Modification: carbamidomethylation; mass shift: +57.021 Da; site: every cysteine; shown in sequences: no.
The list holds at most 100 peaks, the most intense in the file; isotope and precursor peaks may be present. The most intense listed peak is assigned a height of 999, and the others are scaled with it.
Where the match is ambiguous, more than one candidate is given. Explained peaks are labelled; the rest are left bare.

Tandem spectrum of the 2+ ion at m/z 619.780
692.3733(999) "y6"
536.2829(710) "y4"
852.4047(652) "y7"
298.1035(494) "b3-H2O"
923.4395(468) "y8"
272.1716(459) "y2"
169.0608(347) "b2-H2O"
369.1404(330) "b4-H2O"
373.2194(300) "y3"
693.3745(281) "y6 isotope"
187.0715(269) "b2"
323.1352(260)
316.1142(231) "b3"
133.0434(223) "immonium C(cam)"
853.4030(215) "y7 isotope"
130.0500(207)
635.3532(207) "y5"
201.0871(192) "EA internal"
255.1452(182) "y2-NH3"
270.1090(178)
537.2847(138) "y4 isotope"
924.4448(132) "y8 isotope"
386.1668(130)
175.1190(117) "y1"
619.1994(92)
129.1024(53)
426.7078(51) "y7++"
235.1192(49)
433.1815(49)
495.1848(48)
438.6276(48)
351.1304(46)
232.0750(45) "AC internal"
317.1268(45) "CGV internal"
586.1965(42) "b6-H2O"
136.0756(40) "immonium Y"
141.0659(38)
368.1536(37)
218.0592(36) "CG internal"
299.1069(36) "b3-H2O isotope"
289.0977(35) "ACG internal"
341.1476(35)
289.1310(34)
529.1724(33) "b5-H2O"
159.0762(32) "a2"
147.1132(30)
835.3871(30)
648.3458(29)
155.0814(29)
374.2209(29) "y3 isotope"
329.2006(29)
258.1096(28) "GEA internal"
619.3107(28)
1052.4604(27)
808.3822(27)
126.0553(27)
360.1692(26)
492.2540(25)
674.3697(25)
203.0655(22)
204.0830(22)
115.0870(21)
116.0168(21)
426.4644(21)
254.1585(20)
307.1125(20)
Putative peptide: EGEACGVYTPR, confident
PTMs: only the fixed ones; Chemical formula: C51H79N15O19S; Monoisotopic mass: 1237.5397 Da; Source protein: Insulin-like growth factor-binding protein 2 (IGFBP2, P18065); Position in protein: 94-104; Organism: Homo sapiens; Residues whose order the peaks leave open: E1-G2

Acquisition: Source species: Homo sapiens. Recorded for this sample: material: urine; clinical group: healthy; extract: protein fraction (ultrafiltration retentate, digested); fraction: fraction 3-5; method: LC-MS/MS, Q Exactive. The fragmentation method was HCD.